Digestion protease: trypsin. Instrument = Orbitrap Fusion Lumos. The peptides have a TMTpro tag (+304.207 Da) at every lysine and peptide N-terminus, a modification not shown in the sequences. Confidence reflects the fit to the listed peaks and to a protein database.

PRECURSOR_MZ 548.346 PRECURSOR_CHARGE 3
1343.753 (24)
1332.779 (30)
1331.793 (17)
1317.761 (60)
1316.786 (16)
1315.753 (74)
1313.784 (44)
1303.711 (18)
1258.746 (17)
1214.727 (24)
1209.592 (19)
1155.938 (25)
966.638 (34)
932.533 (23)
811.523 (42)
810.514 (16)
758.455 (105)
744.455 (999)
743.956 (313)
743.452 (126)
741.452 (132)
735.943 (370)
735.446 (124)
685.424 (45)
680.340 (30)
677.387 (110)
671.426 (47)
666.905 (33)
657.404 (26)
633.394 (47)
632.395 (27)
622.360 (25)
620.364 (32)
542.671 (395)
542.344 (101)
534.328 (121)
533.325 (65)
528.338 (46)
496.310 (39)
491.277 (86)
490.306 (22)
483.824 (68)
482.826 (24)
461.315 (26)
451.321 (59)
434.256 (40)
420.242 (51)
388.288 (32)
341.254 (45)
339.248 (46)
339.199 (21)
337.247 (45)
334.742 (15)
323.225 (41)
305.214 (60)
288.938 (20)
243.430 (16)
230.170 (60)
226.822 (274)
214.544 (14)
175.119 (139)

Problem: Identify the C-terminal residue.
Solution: Arginine, R.

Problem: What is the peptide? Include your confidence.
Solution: {"RTDKFIVR": "85%"}

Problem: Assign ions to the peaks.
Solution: {"prec-NH3+++": 542.671, "y1+": 175.119, "b3+": 677.387, "prec-H2O+++": 542.344, "y5++": 483.824, "intact tag": 305.214, "b6++": 685.424, "y5+": 966.638, "b5-NH3++": 620.364, "b1+": 461.315, "b3++": 339.199}

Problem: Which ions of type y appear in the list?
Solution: y1 and y5.

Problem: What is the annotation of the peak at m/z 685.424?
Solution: The peak at m/z 685.424 belongs to b6++, i.e. the first 6 residues (RTDKFI), charge 2+.

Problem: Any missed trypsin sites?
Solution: Uncut after R1 and K4; total 2.

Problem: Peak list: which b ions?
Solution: b1, b3 and b6.